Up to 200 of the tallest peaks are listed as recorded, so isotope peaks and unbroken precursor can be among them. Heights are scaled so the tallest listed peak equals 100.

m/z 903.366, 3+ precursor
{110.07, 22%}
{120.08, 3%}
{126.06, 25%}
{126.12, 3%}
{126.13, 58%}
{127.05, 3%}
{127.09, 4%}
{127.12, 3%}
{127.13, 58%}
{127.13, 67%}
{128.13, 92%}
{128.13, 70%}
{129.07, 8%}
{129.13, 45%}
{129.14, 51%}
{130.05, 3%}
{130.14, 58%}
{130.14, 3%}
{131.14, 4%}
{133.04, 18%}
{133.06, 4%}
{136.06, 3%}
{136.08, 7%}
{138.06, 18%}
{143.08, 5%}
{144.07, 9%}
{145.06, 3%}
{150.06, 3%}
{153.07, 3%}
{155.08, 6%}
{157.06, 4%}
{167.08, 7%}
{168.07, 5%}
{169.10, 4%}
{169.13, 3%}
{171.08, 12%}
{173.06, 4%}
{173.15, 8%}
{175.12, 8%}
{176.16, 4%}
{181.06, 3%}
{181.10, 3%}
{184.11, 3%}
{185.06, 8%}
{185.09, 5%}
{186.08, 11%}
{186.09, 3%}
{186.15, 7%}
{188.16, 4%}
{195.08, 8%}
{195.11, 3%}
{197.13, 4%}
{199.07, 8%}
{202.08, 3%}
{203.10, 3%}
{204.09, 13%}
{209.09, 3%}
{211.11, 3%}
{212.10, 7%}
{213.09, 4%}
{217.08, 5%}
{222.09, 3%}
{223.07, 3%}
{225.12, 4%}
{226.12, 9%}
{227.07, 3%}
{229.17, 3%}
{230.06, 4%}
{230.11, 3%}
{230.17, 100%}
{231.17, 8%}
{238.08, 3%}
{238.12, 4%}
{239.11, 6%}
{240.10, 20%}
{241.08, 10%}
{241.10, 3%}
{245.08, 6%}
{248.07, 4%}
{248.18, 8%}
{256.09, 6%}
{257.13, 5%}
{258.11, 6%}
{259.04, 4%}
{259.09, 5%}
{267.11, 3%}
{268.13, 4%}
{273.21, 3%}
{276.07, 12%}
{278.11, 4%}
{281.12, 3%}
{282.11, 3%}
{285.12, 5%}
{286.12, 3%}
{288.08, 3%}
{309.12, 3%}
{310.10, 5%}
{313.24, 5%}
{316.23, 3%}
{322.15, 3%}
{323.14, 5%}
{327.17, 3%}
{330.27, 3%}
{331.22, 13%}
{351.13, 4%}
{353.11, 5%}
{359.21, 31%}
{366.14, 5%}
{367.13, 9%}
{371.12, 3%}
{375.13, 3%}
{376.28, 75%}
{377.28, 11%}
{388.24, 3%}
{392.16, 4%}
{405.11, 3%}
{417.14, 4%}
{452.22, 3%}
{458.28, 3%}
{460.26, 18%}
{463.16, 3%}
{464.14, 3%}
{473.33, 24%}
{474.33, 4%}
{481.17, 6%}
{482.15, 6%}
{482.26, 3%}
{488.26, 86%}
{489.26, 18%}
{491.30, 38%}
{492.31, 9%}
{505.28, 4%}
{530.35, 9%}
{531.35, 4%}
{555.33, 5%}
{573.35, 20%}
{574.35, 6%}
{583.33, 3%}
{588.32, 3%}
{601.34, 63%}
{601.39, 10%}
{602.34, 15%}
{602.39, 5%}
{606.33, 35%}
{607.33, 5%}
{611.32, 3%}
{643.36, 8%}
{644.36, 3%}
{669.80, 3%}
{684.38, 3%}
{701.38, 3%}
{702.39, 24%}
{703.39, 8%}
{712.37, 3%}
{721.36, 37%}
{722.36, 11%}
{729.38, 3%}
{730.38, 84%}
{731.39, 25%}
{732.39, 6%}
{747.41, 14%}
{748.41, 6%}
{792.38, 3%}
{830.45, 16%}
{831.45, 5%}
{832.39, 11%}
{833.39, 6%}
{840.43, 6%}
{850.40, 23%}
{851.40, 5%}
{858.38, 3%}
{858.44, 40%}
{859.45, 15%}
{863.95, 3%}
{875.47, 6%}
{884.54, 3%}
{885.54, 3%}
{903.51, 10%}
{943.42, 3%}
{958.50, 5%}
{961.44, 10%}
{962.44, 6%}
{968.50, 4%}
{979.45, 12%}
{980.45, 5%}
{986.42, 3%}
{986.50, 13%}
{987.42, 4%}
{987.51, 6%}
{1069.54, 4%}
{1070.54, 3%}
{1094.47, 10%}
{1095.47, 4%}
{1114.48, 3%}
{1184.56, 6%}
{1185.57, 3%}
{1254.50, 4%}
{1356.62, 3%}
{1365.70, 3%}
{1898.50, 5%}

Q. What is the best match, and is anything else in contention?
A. [+229.1629]-EELEQQT[+79.9663]DGDC[+57.0215]DEEDDDK[+229.1629]
ID confidence: very high, 99%

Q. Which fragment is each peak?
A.
* 230.17 = tag ion
* 128.13 = reporter ion
* 488.26 = b(2)
* 730.38 = b(4)
* 376.28 = y(1)
* 128.13 = reporter ion
* 127.13 = reporter ion
* 601.34 = b(3)
* 130.14 = reporter ion
* 126.13 = reporter ion
* 127.13 = reporter ion
* 129.14 = reporter ion
* 129.13 = reporter ion
* 858.44 = b(5)
* 491.30 = y(2)
* 721.36 = y(4)
* 606.33 = y(3)
* 359.21 = b(1)
* 731.39 = b(4) isotope
* 702.39 = a(4)
* 850.40 = y(5)
* 240.10 = int EQ-H2O
* 573.35 = a(3)
* 460.26 = a(2)
* 133.04 = imm. C(cam)
* 489.26 = b(2) isotope
* 830.45 = a(5)
* 859.45 = b(5) isotope
* 602.34 = b(3) isotope
* 986.50 = b(6)
* 331.22 = a(1)
* 979.45 = y(6)
* 276.07 = int DC[+57.0215]
* 377.28 = y(1) isotope
* 832.39 = y(5)-H2O
* 722.36 = y(4) isotope
* 961.44 = y(6)-H2O
* 1094.47 = y(7)
* 241.08 = int EE-H2O
* 492.31 = y(2) isotope
* 703.39 = a(4) isotope
* 231.17 = tag ion isotope
* 258.11 = int EQ
* 840.43 = b(5)-H2O
* 1184.56 = b(8)-H3PO4
* 732.39 = b(4) 2nd isotope
* 245.08 = int DE
* 833.39 = y(5)-H2O isotope
* 574.35 = a(3) isotope
* 987.51 = b(6) isotope
* 962.44 = y(6)-H2O isotope
* 831.45 = a(5) isotope
* 607.33 = y(3) isotope
* 851.40 = y(5) isotope
* 257.13 = int QQ
* 980.45 = y(6) isotope
* 217.08 = int DE-CO
* 958.50 = a(6)
* 259.09 = int EE
* 131.14 = reporter ion
* 1254.50 = y(8)
* 248.07 = int DC[+57.0215]-CO
* 173.06 = int DG
* 1069.54 = b(7)-H3PO4
* 1095.47 = y(7) isotope
* 712.37 = b(4)-H2O
* 288.08 = int DGD
* 405.11 = int C[+57.0215]DE
* 127.12 = reporter ion
* 130.14 = reporter ion
* 126.12 = reporter ion
* 230.11 = int EQ-CO
* 241.10 = int EQ-H2O isotope
* 583.33 = b(3)-H2O
* 588.32 = y(3)-H2O
* 1070.54 = b(7)-H3PO4 isotope
* 1185.57 = b(8)-H3PO4 isotope
* 145.06 = int DG-CO
* 227.07 = int DE-H2O
* 1356.62 = b(10)-H3PO4

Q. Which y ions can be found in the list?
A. y1, y2, y3, y4, y5, y6, y7 and y8.

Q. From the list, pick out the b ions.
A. b1, b2, b3, b4, b5 and b6.